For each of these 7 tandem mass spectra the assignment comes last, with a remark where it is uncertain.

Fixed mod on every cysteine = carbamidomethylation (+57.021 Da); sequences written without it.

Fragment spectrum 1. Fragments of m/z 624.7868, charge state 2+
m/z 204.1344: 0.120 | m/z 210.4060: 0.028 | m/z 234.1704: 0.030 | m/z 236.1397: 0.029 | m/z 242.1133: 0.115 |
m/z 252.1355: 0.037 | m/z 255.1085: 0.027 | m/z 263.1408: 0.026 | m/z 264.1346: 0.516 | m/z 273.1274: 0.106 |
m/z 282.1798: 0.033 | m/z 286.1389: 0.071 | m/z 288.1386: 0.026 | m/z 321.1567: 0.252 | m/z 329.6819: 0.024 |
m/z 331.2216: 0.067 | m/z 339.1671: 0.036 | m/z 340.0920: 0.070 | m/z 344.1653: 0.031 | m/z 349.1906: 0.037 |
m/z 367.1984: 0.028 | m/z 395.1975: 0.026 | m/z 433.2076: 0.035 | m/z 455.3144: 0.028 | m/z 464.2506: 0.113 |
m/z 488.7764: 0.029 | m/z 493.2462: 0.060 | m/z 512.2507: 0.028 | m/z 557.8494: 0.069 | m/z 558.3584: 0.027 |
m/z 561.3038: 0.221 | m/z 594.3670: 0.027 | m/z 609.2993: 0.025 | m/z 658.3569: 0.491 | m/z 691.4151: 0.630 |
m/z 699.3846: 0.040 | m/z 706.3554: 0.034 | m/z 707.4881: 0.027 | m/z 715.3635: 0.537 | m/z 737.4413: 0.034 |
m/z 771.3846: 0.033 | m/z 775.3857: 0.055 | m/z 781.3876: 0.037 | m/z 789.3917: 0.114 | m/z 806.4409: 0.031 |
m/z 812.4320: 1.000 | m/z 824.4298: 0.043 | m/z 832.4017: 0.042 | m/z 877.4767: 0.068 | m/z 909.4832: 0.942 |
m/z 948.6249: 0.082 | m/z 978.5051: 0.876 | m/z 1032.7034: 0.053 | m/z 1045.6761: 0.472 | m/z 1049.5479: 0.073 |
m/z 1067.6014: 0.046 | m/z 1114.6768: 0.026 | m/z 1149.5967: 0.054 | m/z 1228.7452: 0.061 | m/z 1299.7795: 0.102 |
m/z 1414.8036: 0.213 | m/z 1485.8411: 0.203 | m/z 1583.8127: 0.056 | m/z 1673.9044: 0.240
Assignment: TAS(ph)PPGPPPYGK - strong, 90%; else T(ph)ASPPGPPPYGK - very weak, 10%
PTMs: phosphorylation on S3; Neutral mass: 1247.559 Da
Peak annotations for the leading candidate: 204.1344 -> y2, 242.1133 -> b3-98, 252.1355 -> internal PPG, 329.6819 -> y6^2+, 339.1671 -> b4-98, 340.0920 -> b3, 367.1984 -> y3, 464.2506 -> y4, 493.2462 -> b6-98, 512.2507 -> internal PPPYG, 561.3038 -> y5, 609.2993 -> internal PGPPPY, 658.3569 -> y6, 812.4320 -> y8, 909.4832 -> y9, 978.5051 -> y10-98, 1049.5479 -> y11-98

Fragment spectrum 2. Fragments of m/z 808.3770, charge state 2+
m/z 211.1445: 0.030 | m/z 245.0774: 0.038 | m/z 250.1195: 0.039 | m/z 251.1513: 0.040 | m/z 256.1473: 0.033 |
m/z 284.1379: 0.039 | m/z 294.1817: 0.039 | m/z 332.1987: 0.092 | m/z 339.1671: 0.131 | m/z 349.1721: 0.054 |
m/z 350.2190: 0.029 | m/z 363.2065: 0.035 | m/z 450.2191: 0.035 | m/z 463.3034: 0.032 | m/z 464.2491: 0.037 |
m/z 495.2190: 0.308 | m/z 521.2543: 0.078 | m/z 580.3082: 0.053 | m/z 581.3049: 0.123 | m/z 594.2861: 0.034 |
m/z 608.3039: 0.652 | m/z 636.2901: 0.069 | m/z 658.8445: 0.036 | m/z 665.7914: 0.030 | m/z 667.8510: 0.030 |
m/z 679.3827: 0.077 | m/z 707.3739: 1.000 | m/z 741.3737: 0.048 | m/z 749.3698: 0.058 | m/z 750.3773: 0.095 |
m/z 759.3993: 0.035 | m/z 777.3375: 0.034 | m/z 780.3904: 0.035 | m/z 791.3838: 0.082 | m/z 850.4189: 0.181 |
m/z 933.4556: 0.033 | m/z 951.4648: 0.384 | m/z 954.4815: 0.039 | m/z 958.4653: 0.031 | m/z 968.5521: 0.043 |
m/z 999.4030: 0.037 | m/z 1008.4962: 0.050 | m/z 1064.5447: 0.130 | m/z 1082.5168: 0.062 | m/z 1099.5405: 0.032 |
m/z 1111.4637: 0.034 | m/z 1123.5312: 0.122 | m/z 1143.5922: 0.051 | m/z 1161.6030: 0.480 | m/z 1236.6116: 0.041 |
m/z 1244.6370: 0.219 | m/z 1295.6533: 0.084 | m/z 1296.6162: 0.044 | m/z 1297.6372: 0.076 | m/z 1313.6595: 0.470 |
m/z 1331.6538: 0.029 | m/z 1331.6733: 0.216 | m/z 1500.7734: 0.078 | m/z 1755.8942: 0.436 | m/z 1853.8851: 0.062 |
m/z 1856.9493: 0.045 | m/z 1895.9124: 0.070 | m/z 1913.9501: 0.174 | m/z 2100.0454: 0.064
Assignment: SVST(ph)PLTTLDATSDK - moderate, 75%; else S(ph)VSTPLTTLDATSDK - very weak, 10%; else SVS(ph)TPLTTLDATSDK - very weak, 10%
Neutral mass: 1614.739 Da
Peak annotations for the leading candidate: 349.1721 -> y3, 450.2191 -> y4, 521.2543 -> y5, 581.3049 -> y11^2+, 636.2901 -> y6, 749.3698 -> y7, 850.4189 -> y8, 933.4556 -> y9-18, 951.4648 -> y9, 1064.5447 -> y10, 1143.5922 -> y11-18, 1161.6030 -> y11, 1244.6370 -> y12-98, 1331.6733 -> y13-98

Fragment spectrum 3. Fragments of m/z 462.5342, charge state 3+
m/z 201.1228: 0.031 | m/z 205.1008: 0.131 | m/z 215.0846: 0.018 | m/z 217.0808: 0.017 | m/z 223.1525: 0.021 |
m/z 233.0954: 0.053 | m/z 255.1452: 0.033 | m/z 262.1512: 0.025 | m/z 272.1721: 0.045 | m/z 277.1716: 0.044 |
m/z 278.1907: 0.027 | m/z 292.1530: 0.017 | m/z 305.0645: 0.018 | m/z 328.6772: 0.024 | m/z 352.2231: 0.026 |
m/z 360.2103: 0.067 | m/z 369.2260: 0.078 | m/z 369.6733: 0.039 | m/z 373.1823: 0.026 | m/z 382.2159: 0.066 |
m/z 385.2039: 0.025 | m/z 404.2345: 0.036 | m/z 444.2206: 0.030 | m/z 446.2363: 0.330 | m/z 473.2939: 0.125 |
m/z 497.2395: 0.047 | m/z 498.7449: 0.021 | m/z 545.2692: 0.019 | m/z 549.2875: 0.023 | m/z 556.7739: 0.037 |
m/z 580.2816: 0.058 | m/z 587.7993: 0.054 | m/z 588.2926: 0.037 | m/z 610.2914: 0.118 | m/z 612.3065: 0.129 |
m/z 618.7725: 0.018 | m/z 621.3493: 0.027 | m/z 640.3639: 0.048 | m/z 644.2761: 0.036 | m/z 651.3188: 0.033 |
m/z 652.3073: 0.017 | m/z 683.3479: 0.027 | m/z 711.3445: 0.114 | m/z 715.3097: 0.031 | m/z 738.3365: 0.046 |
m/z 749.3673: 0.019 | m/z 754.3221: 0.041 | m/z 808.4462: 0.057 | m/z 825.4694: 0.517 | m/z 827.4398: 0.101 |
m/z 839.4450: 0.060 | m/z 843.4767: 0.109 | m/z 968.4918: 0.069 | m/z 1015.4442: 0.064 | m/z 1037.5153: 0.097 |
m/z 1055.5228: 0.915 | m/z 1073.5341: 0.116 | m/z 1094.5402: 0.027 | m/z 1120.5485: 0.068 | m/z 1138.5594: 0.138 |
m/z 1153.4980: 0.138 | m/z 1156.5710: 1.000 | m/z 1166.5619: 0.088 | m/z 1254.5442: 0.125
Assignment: MTSERAPS(ph)PSSR - very strong, 98%
PTMs: phosphorylation on S8; Neutral mass: 1384.581 Da
Peak annotations: 205.1008 -> a2, 215.0846 -> b2-18, 217.0808 -> internal SE, 233.0954 -> b2, 262.1512 -> y2, 373.1823 -> internal SER, 444.2206 -> internal SERA, 446.2363 -> y4, 612.3065 -> y6-98, 618.7725 -> y11-18^2+, 683.3479 -> y7-98, 839.4450 -> y8-98, 968.4918 -> y9-98, 1055.5228 -> y10-98, 1153.4980 -> y10, 1156.5710 -> y11-98, 1254.5442 -> y11

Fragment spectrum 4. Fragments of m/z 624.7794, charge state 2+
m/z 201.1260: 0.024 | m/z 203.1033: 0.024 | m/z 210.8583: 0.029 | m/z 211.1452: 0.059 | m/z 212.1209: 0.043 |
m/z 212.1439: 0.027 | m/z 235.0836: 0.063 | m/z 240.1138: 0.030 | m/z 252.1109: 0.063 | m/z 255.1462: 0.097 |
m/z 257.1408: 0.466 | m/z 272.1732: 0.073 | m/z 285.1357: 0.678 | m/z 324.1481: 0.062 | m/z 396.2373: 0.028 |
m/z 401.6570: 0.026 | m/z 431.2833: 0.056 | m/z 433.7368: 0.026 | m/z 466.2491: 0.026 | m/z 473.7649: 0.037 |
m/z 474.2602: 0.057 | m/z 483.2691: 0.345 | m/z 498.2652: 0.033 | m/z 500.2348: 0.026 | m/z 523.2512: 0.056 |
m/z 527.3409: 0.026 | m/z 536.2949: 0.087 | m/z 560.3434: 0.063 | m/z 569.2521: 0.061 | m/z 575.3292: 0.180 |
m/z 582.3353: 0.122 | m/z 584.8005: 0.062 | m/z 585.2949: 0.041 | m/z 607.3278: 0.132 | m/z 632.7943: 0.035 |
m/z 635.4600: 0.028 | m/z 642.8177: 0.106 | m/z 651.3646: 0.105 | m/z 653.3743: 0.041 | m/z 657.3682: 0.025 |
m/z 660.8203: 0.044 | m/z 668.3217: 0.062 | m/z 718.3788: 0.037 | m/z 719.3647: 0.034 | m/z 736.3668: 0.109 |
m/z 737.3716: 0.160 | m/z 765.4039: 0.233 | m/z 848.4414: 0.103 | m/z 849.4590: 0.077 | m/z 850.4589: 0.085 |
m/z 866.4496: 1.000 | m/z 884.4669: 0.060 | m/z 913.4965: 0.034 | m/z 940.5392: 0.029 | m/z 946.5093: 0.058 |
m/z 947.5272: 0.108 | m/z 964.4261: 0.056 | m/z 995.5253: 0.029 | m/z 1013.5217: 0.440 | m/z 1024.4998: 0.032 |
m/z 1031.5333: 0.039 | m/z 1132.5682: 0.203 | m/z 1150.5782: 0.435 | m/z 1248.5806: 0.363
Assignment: HFTNS(ph)VPNPR - very strong, 99%
PTMs: phosphorylation on S5; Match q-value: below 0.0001; Neutral mass: 1247.544 Da
Peak annotations: 255.1462 -> y2-17, 257.1408 -> a2, 272.1732 -> y2, 285.1357 -> b2, 466.2491 -> y4-17, 483.2691 -> y4, 569.2521 -> b5-98, 582.3353 -> y5, 651.3646 -> y6-98, 668.3217 -> b6-98, 765.4039 -> y7-98, 866.4496 -> y8-98, 964.4261 -> y8, 1013.5217 -> y9-98

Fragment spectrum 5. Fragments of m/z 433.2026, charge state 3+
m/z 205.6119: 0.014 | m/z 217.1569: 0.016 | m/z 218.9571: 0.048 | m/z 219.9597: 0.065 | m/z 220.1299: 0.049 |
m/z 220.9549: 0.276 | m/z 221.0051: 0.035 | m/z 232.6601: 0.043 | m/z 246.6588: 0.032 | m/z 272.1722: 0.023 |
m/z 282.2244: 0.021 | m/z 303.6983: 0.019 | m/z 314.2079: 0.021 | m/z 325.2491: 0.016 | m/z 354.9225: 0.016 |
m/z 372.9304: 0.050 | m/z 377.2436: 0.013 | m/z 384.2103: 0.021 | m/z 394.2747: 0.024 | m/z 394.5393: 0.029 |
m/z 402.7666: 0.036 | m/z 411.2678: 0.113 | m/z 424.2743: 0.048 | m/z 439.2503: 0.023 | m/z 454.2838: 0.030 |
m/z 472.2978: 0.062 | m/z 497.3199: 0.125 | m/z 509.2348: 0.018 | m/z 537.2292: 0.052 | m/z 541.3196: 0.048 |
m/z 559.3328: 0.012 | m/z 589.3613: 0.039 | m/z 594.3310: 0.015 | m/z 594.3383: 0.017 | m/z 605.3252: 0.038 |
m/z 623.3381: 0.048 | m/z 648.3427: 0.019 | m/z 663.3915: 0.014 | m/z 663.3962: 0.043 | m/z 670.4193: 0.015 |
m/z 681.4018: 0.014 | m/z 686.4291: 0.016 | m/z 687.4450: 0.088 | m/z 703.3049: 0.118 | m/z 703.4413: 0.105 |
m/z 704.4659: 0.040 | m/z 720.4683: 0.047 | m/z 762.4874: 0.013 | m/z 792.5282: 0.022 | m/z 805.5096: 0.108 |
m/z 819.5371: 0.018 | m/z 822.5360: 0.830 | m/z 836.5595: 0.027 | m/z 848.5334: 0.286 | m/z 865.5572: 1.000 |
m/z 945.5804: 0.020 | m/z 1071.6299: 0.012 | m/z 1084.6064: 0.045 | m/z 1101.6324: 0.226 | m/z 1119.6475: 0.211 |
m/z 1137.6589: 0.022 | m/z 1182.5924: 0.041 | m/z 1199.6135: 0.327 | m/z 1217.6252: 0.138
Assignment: RGRS(ph)PS(ph)PKPR - strong, 90%
PTMs: phosphorylation on S4 and phosphorylation on S6; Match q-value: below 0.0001; Neutral mass: 1296.586 Da
Peak annotations: 220.1299 -> b4-98^2+, 272.1722 -> y2, 439.2503 -> b4-98, 497.3199 -> y4, 509.2348 -> a4, 537.2292 -> b4, 663.3915 -> y6-98, 703.3049 -> b6-98

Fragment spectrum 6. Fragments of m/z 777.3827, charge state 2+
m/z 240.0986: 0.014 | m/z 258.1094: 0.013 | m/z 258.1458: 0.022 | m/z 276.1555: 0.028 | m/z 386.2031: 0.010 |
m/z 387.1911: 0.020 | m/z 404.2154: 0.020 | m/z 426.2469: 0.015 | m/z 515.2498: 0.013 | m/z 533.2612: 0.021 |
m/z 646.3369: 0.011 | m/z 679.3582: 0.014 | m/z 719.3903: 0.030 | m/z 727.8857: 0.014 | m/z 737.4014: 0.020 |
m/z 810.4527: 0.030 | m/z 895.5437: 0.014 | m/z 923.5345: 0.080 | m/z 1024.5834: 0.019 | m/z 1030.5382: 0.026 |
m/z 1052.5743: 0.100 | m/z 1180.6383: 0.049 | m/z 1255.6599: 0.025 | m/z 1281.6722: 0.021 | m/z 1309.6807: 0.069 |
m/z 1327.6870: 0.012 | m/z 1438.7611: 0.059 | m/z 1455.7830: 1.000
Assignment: SLS(ph)RPSSLIEQEK - moderate, 70%; else S(ph)LSRPSSLIEQEK - very weak, 25%
Neutral mass: 1552.751 Da
Peak annotations for the leading candidate: 258.1458 -> y2-18, 276.1555 -> y2, 386.2031 -> y3-18, 387.1911 -> y3-17, 404.2154 -> y3, 426.2469 -> b4-98, 515.2498 -> y4-18, 533.2612 -> y4, 646.3369 -> y5, 810.4527 -> b8-98, 923.5345 -> b9-98, 1030.5382 -> y9, 1052.5743 -> b10-98, 1180.6383 -> b11-98, 1255.6599 -> y11-98, 1309.6807 -> b12-98

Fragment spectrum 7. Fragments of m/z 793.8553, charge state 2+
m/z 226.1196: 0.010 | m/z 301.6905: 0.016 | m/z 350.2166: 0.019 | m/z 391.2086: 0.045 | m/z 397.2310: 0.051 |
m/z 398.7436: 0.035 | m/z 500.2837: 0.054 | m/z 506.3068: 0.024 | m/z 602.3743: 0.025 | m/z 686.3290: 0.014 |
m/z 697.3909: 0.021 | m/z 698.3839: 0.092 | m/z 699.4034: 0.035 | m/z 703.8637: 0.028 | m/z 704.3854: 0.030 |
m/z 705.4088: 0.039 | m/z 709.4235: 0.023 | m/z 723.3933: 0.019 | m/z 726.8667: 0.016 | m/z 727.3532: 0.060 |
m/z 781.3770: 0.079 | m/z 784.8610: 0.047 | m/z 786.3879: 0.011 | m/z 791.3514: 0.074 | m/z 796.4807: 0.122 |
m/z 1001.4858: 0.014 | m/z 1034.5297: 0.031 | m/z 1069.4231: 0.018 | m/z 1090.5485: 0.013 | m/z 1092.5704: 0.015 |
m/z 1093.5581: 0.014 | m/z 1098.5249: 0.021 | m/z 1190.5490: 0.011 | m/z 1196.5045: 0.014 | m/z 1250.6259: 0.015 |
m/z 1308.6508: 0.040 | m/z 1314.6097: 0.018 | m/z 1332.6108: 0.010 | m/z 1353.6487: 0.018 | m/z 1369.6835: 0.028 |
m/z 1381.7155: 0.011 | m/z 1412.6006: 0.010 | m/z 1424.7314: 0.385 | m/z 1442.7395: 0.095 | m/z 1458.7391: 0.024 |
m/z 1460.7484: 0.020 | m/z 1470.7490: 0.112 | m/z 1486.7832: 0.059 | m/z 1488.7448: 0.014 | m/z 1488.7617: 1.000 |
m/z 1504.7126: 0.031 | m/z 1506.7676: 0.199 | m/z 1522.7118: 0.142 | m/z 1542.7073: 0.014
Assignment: THMTKSDSLPS(ph)FR - strong, 90%
PTMs: phosphorylation on S11; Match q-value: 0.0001; Neutral mass: 1585.696 Da
Peak annotations: 391.2086 -> y3-98, 686.3290 -> b6, 784.8610 -> prec-18^2+, 1001.4858 -> b9, 1098.5249 -> b10, 1250.6259 -> y11-98, 1314.6097 -> b12-98, 1412.6006 -> b12

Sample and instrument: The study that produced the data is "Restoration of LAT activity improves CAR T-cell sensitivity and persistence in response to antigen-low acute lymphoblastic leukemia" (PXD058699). The specimen is from Homo sapiens. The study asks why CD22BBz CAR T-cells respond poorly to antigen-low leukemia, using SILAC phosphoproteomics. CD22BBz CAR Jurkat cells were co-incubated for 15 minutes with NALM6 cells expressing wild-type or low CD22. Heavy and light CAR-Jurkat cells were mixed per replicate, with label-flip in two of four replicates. Proteolysis was carried out with trypsin. The spectra were recorded on Q Exactive HF-X. These are deconvoluted peaks, so an ion of higher charge, the precursor included, can appear at its 1+ m/z.